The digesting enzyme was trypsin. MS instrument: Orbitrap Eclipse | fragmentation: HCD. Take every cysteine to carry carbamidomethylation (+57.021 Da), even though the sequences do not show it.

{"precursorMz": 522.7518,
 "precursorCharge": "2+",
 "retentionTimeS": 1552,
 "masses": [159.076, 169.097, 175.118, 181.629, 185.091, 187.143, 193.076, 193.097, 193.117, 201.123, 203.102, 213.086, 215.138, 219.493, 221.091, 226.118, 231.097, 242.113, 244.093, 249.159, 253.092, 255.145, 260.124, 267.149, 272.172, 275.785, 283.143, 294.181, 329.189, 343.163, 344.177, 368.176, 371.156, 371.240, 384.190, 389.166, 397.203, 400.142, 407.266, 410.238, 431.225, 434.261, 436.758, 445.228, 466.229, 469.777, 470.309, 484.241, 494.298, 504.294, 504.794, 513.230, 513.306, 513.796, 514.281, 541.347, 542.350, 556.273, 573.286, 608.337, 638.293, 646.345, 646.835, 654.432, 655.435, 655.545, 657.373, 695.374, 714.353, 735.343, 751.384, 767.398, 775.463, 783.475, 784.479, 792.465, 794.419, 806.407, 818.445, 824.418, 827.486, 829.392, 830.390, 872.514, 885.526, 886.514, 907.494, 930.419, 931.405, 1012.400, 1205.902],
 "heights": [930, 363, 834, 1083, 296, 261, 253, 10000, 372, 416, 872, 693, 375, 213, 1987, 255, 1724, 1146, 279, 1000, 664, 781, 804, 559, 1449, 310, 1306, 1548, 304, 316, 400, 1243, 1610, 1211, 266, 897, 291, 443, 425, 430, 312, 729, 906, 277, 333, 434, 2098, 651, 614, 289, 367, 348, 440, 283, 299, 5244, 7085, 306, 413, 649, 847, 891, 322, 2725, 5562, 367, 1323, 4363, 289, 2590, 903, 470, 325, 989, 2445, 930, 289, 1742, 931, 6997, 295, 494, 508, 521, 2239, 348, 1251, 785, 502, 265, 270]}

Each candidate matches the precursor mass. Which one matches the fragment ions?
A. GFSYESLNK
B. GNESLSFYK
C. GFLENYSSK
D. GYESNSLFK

The answer is D. Totals of matched b and y ions: 0 for A, 3 for B, 1 for C and 7 for D.

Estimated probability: 99%
Assigned peaks:
ion	m/z
y2	294.181
y3	407.266
y4	494.298
y5	608.337
y6	695.374
y7	824.418
b2	221.091
y7-H2O	806.407
a2	193.097